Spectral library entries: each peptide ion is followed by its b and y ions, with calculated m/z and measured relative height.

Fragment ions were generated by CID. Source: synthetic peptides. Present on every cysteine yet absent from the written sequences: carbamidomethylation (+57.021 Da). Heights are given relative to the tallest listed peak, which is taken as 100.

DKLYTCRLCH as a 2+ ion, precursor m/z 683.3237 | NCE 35
357.213	2	b3
429.191	11	y3
469.232	2	b7²⁺
505.221	16	y7²⁺
525.774	4	b8²⁺
561.763	51	y8²⁺
585.293	2	y4
621.324	1	b5
625.810	3	y9²⁺
745.323	1	y5
781.355	58	b6
846.371	2	y6
1009.434	100	y7
1122.518	28	y8
1210.571	2	b9

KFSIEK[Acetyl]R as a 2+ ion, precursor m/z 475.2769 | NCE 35
175.119	2	y1
276.171	13	b2
294.179	1	y4²⁺
345.224	15	y2
363.203	3	b3
388.221	3	b6²⁺
411.229	4	y6²⁺
587.351	13	y4
605.329	5	b5
674.383	88	y5
775.435	2	b6
821.452	100	y6

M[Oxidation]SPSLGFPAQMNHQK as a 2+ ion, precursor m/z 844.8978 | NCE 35
412.230	4	y3
419.159	3	b4
477.235	2	y8²⁺
526.273	5	y4
532.244	5	b5
550.769	3	y9²⁺
589.265	4	b6
635.822	5	y11²⁺
657.314	6	y5
679.338	4	y12²⁺
707.816	5	b13²⁺
727.864	88	y13²⁺
736.333	16	b7
771.845	11	b14²⁺
785.372	6	y6
856.409	2	y7
904.423	2	b9
953.462	100	y8
1032.482	2	b10
1100.531	17	y9
1157.552	48	y10
1163.522	3	b11
1270.636	8	y11
1277.565	2	b12
1357.668	3	y12
1414.624	6	b13
1454.721	5	y13
1541.753	2	y14
1542.683	2	b14

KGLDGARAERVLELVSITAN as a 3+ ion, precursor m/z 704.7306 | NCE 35
305.146	3	y3
414.235	2	b4
505.262	2	y5
633.867	3	b12²⁺
672.380	1	y12²⁺
698.394	3	b7
754.931	5	b14²⁺
769.432	1	b8
804.465	28	b15²⁺
847.981	14	b16²⁺
849.979	8	y16²⁺
898.474	2	b9
904.523	61	b17²⁺
907.492	2	y17²⁺
955.047	37	b18²⁺
990.565	100	b19²⁺
992.545	21	y19²⁺

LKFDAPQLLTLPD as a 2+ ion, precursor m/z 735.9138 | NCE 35
231.098	32	y2
242.186	1	b2
344.182	7	y3
400.719	1	b7²⁺
445.229	3	y4
457.261	3	b8²⁺
504.282	4	b4
513.803	1	b9²⁺
558.313	7	y5
564.327	4	b10²⁺
575.319	23	b5
620.869	19	b11²⁺
669.395	63	b12²⁺
671.397	9	y6
672.372	8	b6
679.372	22	y12²⁺
800.430	5	b7
896.509	27	y8
913.514	16	b8
967.546	4	y9
1026.598	23	b9
1082.573	1	y10
1127.646	13	b10
1229.641	5	y11
1240.730	100	b11

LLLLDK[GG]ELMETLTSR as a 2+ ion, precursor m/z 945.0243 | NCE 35
340.259	14	b3
363.199	33	y3
453.344	8	b4
470.279	3	b7²⁺
476.283	24	y4
526.821	3	b8²⁺
568.370	11	b5
577.330	68	y5
656.863	2	b10²⁺
661.343	10	y10²⁺
706.373	79	y6
707.387	24	b11²⁺
718.856	13	y11²⁺
763.929	1	b12²⁺
775.398	63	y12²⁺
810.508	44	b6
814.452	7	b13²⁺
831.940	100	y13²⁺
837.413	85	y7
857.968	3	b14²⁺
888.482	70	y14²⁺
950.498	15	y8
1052.635	33	b8
1079.540	50	y9
1183.676	33	b9
1312.718	29	b10
1321.678	40	y10
1413.766	11	b11
1436.705	41	y11
1526.850	15	b12
1549.789	12	y12
1627.897	8	b13
1662.873	3	y13
1714.930	5	b14

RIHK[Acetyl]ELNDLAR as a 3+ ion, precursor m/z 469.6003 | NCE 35
175.119	6	y1
204.129	3	b3²⁺
246.156	7	y2
270.192	5	b2
289.182	28	b4²⁺
294.659	1	y5²⁺
351.201	3	y6²⁺
353.703	100	b5²⁺
359.240	33	y3
407.251	42	b3
410.245	70	b6²⁺
474.267	10	y4
500.775	35	y8²⁺
524.780	38	b8²⁺
569.304	6	y9²⁺
577.357	9	b4
581.322	6	b9²⁺
588.310	73	y5
616.841	6	b10²⁺
701.394	38	y6
706.399	18	b5
819.484	3	b6
830.437	15	y7
1000.542	4	y8

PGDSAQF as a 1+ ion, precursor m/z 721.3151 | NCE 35
270.108	35	b3
294.145	6	y2
357.140	14	b4
428.178	34	b5
452.214	3	y4
556.236	100	b6
624.262	5	y6

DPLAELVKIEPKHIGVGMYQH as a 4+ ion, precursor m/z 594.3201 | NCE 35
213.087	3	b2
326.171	9	b3
367.668	1	y6²⁺
397.208	5	b4
422.885	2	y11³⁺
447.199	3	y3
452.721	5	y8²⁺
490.295	5	b9²⁺
503.594	2	y13³⁺
521.250	10	y9²⁺
526.251	3	b5
528.643	5	b14³⁺
546.292	4	y14³⁺
547.651	4	b15³⁺
554.816	3	b10²⁺
578.239	3	y4
579.315	7	y15³⁺
580.673	12	b16³⁺
585.298	2	y10²⁺
617.010	9	y16³⁺
633.824	11	y11²⁺
635.261	13	y5
639.335	3	b6
643.361	2	b18³⁺
660.024	37	y17³⁺
683.703	100	y18³⁺
697.715	2	b19³⁺
698.346	3	y12²⁺
721.398	94	y19³⁺
734.329	5	y6
735.919	4	b13²⁺
738.403	5	b7
740.401	32	b20³⁺
753.749	3	y20³⁺
754.888	7	y13²⁺
791.350	11	y7
792.461	5	b14²⁺
818.935	3	y14²⁺
820.972	3	b15²⁺
868.469	1	y15²⁺
870.506	2	b16²⁺
904.435	3	y8
989.533	1	y17²⁺
1046.069	1	b19²⁺
1108.625	1	b10

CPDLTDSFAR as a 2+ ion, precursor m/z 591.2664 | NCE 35
175.119	6	y1
246.156	6	y2
258.091	12	b2
373.118	27	b3
393.224	9	y3
405.211	3	y7²⁺
462.725	6	y8²⁺
480.257	52	y4
486.202	30	b4
511.251	39	y9²⁺
595.283	3	y5
696.331	100	y6
702.276	15	b6
809.415	21	y7
924.442	39	y8
936.377	6	b8
1007.414	6	b9
1021.495	3	y9

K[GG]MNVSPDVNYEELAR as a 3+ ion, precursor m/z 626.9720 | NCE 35
187.596	1	b2²⁺
246.156	10	y2
309.166	2	y5²⁺
337.668	7	b5²⁺
359.240	12	y3
374.186	6	b2
386.195	4	b6²⁺
390.698	15	y6²⁺
443.708	6	b7²⁺
447.719	18	y7²⁺
488.229	41	b3
493.242	46	b8²⁺
497.254	15	y8²⁺
550.264	28	b9²⁺
554.767	47	y9²⁺
587.297	50	b4
603.293	100	y10²⁺
617.325	85	y5
631.795	1	b10²⁺
646.810	38	y11²⁺
674.329	63	b5
696.344	18	y12²⁺
753.365	10	y13²⁺
760.838	11	b12²⁺
771.382	2	b6
780.389	42	y6
817.380	14	b13²⁺
818.885	3	y14²⁺
852.898	12	b14²⁺
886.409	18	b7
894.432	39	y7
985.477	12	b8
993.500	4	y8
1099.520	7	b9
1108.527	2	y9
1205.580	4	y10

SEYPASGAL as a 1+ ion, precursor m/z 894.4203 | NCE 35
347.193	2	y4
380.145	2	b3
418.230	1	y5
477.198	1	b4
515.282	100	y6
548.235	8	b5
635.267	14	b6
678.346	46	y7
692.289	12	b7
763.326	83	b8

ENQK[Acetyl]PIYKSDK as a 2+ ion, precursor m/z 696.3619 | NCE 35
244.093	1	b2
262.140	1	y2
349.172	10	y3
372.151	3	b3
477.267	10	y4
510.790	2	y8²⁺
542.257	11	b4
565.796	14	b9²⁺
574.819	9	y9²⁺
623.309	3	b10²⁺
631.841	16	y10²⁺
639.310	1	b5
640.330	15	y5
752.394	2	b6
753.414	3	y6
850.467	100	y7
915.457	4	b7
1020.572	15	y8
1043.552	1	b8
1130.584	2	b9
1148.631	2	y9
1245.611	8	b10